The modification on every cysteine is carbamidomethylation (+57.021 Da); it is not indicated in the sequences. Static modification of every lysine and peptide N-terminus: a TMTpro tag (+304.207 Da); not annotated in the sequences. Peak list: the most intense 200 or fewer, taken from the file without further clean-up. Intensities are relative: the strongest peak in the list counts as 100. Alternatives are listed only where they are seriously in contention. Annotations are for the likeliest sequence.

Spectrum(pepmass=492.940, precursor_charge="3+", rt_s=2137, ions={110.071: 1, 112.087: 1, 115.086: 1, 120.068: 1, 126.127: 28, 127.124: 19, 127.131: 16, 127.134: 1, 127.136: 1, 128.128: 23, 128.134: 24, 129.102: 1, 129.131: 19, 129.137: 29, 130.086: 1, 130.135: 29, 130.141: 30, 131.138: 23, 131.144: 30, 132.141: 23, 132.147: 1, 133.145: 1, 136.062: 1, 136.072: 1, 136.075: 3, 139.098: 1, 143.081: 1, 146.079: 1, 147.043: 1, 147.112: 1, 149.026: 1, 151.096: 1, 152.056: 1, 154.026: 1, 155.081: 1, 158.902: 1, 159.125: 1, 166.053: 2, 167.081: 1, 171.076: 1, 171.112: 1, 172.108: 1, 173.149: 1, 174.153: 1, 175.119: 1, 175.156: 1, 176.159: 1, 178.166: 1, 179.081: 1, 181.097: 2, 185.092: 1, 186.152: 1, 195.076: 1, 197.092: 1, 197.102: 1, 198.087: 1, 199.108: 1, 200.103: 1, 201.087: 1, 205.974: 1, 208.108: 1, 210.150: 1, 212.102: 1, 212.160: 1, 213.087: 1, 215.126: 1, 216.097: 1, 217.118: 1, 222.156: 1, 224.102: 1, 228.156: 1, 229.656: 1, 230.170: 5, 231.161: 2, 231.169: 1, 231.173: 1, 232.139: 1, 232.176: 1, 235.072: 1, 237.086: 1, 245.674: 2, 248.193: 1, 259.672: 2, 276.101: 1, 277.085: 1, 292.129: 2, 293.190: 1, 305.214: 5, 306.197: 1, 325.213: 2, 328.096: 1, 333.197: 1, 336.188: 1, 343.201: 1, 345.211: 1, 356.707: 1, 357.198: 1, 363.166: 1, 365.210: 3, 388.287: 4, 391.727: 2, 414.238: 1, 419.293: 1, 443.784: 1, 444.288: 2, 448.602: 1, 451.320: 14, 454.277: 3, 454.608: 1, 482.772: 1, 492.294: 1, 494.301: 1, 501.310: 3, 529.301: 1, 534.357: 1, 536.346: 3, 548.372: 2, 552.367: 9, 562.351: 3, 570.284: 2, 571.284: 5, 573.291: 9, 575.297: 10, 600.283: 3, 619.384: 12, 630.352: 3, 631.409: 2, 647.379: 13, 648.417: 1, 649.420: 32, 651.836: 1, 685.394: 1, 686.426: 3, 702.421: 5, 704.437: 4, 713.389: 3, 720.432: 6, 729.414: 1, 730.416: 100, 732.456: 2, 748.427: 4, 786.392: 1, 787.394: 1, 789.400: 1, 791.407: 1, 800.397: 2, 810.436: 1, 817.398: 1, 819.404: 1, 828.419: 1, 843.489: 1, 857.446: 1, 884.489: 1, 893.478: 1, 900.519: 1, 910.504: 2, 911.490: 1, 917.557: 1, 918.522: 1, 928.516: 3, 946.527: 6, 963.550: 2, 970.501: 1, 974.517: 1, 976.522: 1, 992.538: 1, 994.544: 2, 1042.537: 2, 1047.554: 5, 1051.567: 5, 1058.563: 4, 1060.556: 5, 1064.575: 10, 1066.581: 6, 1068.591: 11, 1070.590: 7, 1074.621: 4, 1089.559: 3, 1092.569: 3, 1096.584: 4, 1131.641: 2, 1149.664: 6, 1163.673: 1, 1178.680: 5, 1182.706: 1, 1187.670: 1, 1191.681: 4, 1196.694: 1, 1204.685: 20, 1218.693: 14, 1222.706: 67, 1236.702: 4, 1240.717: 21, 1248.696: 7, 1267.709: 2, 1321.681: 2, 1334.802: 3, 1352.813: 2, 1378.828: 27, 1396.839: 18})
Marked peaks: 451.320 (y1+), 552.367 (y2+), 649.420 (y3+), 325.213 (y3++), 231.161 (b1++), 259.672 (b2++), 647.379 (b3+), 534.357 (y2-H2O+), 631.409 (y3-H2O+), 732.456 (y4-H3PO4+), 918.522 (y6-H3PO4+), 501.310 (b2-NH3+), 630.352 (b3-NH3+), 730.416 (b4-H3PO4+), 414.238 (b5-H3PO4++), 928.516 (b6-H3PO4+), 619.384 (a3+), 112.087 (immonium R-NH3), 305.214 (whole tag), 126.127 (tag reporter), 127.124 (tag reporter), 127.131 (tag reporter), 127.134 (tag reporter), 127.136 (tag reporter), 128.128 (tag reporter), 128.134 (tag reporter), 129.131 (tag reporter), 129.137 (tag reporter), 130.135 (tag reporter), 130.141 (tag reporter), 131.138 (tag reporter), 131.144 (tag reporter), 132.141 (tag reporter), 132.147 (tag reporter), 133.145 (tag reporter)
ID: RGET[Phospho]PTK
Conf.: high, 99%
Chemical formula: C48[13C]14H108N13[15N]4O21P | Intensity explained: 54% | Backbone bonds with an ion: 6 of 6 | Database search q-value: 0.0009 | Protein's organism: Mus musculus | Observed mass: 1475.798 Da

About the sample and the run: This sample is of Mus musculus origin. Experimental condition: material: chondrocytes; extract: phosphopeptide enriched (Fe-NTA); fraction: 07. Digestion of the proteins employed trypsin. Tandem mass spectra were obtained on Orbitrap Fusion Lumos.